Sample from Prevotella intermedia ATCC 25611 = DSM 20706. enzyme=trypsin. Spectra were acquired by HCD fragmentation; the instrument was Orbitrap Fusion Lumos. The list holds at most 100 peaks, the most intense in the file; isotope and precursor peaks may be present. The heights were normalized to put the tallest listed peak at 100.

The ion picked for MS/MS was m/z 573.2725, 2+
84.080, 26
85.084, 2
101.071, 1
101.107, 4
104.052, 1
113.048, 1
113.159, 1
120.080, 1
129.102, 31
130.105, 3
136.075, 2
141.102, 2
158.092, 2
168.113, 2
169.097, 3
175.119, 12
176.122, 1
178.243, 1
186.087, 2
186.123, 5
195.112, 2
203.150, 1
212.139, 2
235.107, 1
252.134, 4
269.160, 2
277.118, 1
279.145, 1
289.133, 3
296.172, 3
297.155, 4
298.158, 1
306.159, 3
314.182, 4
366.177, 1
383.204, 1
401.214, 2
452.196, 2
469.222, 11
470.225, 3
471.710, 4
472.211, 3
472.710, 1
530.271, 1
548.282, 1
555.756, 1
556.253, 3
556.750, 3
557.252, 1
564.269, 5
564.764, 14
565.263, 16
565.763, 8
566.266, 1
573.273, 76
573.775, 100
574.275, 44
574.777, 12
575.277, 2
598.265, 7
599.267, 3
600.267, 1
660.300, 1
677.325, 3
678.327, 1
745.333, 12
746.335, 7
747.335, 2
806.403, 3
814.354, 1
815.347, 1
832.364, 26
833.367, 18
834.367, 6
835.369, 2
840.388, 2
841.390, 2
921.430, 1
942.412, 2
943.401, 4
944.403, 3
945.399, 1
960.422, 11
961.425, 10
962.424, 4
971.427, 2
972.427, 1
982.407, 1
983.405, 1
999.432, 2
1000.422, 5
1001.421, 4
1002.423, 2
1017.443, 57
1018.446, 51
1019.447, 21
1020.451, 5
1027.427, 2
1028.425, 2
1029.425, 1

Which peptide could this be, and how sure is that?
KGQSFEYMR
Estimated probability: 0.99
Other contenders: none in contention

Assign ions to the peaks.
84.080 K-NH3 immonium, 85.084 K-NH3 immonium isotope, 101.071 Q immonium, 101.107 a1, 104.052 M immonium, 120.080 F immonium, 136.075 Y immonium, 158.092 y1-NH3, 168.113 b2-H2O, 169.097 b2-NH3, 175.119 y1, 176.122 y1 isotope, 186.087 int(GQ), 186.123 b2, 235.107 int(SF), 277.118 int(FE), 289.133 y2-NH3, 296.172 b3-H2O, 297.155 b3-NH3, 298.158 b3-NH3 isotope, 306.159 y2, 314.182 b3, 383.204 b4-H2O, 401.214 b4, 452.196 y3-NH3, 469.222 y3, 470.225 y3 isotope, 471.710 y7-H2O++, 472.211 y7-H2O++ isotope, 472.710 y7-H2O++ 2nd isotope, 530.271 b5-H2O, 548.282 b5, 564.269 prec-H2O++, 564.764 prec-NH3++, 565.263 prec-NH3++ isotope, 565.763 prec-NH3++ 2nd isotope, 566.266 prec-NH3++ 3rd isotope, 573.273 prec++, 573.775 prec++ isotope, 574.275 prec++ 2nd isotope, 574.777 prec++ 3rd isotope, 598.265 y4, 599.267 y4 isotope, 600.267 y4 2nd isotope, 660.300 b6-NH3, 677.325 b6, 678.327 b6 isotope, 745.333 y5, 746.335 y5 isotope, 747.335 y5 2nd isotope, 814.354 y6-H2O, 832.364 y6, 833.367 y6 isotope, 834.367 y6 2nd isotope, 835.369 y6 3rd isotope, 840.388 b7, 841.390 b7 isotope, 942.412 y7-H2O, 943.401 y7-NH3, 944.403 y7-NH3 isotope, 945.399 y7-NH3 2nd isotope, 960.422 y7, 961.425 y7 isotope, 962.424 y7 2nd isotope, 971.427 b8, 972.427 b8 isotope, 999.432 y8-H2O, 1000.422 y8-NH3, 1001.421 y8-NH3 isotope, 1002.423 y8-NH3 2nd isotope, 1017.443 y8, 1018.446 y8 isotope, 1019.447 y8 2nd isotope, 1020.451 y8 3rd isotope

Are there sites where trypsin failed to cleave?
Total missed: 1 (after K1).

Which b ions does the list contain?
b2, b3, b4, b5, b6, b7 and b8.

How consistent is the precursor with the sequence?
The m/z calculates to 573.2740, so the error is -2.7 ppm.